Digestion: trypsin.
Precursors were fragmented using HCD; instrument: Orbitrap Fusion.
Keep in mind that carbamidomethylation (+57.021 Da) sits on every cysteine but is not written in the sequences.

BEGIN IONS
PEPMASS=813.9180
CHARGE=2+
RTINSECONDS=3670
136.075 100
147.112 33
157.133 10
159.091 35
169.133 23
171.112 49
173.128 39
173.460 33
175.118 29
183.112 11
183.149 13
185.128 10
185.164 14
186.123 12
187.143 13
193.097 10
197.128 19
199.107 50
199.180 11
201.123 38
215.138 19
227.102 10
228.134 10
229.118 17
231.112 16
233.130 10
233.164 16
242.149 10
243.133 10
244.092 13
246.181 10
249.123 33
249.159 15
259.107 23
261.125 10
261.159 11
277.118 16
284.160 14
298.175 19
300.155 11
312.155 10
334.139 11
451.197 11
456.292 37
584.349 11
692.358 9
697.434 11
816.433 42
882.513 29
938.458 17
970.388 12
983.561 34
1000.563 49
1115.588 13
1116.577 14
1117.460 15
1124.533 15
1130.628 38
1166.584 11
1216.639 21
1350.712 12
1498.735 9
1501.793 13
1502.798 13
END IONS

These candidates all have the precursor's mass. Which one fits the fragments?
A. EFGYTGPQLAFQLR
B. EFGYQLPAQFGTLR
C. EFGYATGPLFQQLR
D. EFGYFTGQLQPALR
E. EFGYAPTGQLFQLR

D. The number of matched b and y ions is 5 for A, 5 for B, 5 for C, 10 for D and 5 for E.

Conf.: 99%
Assigned peaks: y(1)+ (175.118), y(4)+ (456.292), y(5)+ (584.349), y(6)+ (697.434), y(8)+ (882.513), y(9)+ (983.561), y(10)+ (1130.628), y(12)+ (1350.712), b(2)+ (277.118), b(3)+ (334.139), b(2)-H2O+ (259.107), a(2)+ (249.123), Y immonium (136.075)